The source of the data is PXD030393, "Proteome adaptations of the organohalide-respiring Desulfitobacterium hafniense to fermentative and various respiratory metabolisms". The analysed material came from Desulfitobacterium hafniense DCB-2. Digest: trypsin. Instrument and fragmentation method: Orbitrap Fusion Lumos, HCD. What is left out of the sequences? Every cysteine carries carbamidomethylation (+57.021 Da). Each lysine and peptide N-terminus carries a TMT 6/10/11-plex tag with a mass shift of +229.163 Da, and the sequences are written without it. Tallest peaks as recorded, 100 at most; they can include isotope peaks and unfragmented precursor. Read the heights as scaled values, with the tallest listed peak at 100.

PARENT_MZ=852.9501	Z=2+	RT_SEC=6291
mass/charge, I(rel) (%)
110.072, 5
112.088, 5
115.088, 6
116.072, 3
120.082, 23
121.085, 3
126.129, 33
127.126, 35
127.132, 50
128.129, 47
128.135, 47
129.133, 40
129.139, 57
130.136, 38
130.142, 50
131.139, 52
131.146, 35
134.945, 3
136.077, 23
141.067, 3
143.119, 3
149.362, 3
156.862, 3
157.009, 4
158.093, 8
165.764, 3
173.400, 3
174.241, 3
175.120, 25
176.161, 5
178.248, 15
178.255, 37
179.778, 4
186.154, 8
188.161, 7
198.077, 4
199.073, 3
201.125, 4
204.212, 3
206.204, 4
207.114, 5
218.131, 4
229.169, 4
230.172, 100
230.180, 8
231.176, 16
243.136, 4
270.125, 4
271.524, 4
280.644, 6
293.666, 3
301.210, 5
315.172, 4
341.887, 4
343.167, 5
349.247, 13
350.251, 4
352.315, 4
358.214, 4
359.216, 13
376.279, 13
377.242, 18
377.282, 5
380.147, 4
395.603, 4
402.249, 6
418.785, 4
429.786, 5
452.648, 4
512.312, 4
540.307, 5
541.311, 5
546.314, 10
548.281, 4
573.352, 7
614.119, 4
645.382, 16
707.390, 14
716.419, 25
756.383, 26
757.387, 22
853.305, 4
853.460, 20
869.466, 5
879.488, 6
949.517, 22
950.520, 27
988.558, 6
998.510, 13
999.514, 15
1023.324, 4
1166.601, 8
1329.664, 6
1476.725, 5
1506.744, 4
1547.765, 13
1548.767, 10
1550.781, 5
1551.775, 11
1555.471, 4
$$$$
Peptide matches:
* FYTDLEFGTGGLR [firm, 99%]
Formula: C76[13C]4H118N17[15N]O23
Theoretical neutral mass: 1703.8722 Da
Mass error: +7.9 ppm
Explained intensity: 65%
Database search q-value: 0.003
Protein's organism: Desulfitobacterium hafniense
Neutral mass: 1703.886 Da
Stretches of unproven order: T3-D4, F7-T9, G10-L12
Ion assignments: 112.088 (Imm-R-NH3), 120.082 (Imm-F), 121.085 (Imm-F M+1), 126.129 (tag reporter), 127.126 (tag reporter), 127.132 (tag reporter), 128.129 (tag reporter), 128.135 (tag reporter), 129.133 (tag reporter), 129.139 (tag reporter), 130.136 (tag reporter), 130.142 (tag reporter), 131.139 (tag reporter), 131.146 (tag reporter), 136.077 (Imm-Y), 158.093 (y1-NH3), 175.120 (y1), 230.172 (whole tag), 231.176 (whole tag M+1), 349.247 (a1), 350.251 (a1 M+1), 377.242 (b1), 380.147 (internal YTD), 402.249 (y4), 512.312 (a2), 540.307 (b2), 707.390 (y7), 756.383 (b4), 757.387 (b4 M+1), 869.466 (b5), 949.517 (y9), 998.510 (b6), 999.514 (b6 M+1)